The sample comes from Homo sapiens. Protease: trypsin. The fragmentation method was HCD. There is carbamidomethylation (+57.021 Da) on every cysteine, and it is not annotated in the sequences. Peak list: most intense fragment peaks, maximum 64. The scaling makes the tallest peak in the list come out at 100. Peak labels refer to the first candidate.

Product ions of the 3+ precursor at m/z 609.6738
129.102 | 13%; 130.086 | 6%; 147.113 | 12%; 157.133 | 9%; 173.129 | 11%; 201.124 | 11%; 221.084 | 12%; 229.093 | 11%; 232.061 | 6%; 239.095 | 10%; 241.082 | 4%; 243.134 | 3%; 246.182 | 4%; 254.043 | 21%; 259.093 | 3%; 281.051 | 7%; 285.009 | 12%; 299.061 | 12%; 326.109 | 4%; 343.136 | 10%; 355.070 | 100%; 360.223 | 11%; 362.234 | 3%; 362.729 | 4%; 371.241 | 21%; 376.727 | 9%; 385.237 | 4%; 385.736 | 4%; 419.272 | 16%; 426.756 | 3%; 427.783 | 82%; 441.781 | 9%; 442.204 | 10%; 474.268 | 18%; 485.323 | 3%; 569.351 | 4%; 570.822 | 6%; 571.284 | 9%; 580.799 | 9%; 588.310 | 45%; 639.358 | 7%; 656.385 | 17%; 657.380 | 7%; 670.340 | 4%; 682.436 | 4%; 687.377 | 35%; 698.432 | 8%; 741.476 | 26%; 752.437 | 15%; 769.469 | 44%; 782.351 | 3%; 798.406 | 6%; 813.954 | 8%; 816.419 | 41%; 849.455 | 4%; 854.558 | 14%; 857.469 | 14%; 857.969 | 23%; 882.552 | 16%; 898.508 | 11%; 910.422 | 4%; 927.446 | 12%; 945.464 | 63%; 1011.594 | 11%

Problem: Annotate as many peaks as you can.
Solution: y1 +K (147.113), y2 +V (246.182), y3 +N (360.223), y4 +N (474.268), y5 +N (588.310), y6 +V (687.377), y7 +E (816.419), y8 +E (945.464), y14++ (813.954), y15++ +S (857.469), b2 +IS (201.124), b4 +KR (485.323), b6 +VN (698.432), b7 +A (769.469), b7++ (385.237), b8 +I (882.552), b8++ (441.781), b9 +E (1011.594), b10++ +E (570.822), y1-H2O (129.102), y1-NH3 (130.086), y5-NH3 (571.284), y7-H2O (798.406), y8-H2O (927.446), b7-NH3 (752.437), b7-NH3++ (376.727), a2 (173.129), a7 (741.476), a8 (854.558), internal-NN (229.093), internal-EE-H2O (241.082), internal-IE (243.134), internal-EE (259.093), internal-NNN (343.136), internal-VNNN (442.204), y15++ 13C (857.969)

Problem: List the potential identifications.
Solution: ISKRVNAIEEVNNNVK
Conf.: 0.99
Lower-ranked matches: n/a

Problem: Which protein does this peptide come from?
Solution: ADP-ribosylation factor-binding protein GGA1 (GGA1, Q9UJY5), residues 211 to 226.

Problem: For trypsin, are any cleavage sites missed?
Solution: The enzyme failed to cut after K3 and R4, giving a count of 2.

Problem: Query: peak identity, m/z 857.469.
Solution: The annotation at m/z 857.469 is y15++, which stands for the last 15 residues (SKRVNAIEEVNNNVK), charge 2+.

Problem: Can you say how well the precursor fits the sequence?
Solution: The computed m/z is 609.6743; the error is therefore -0.8 ppm.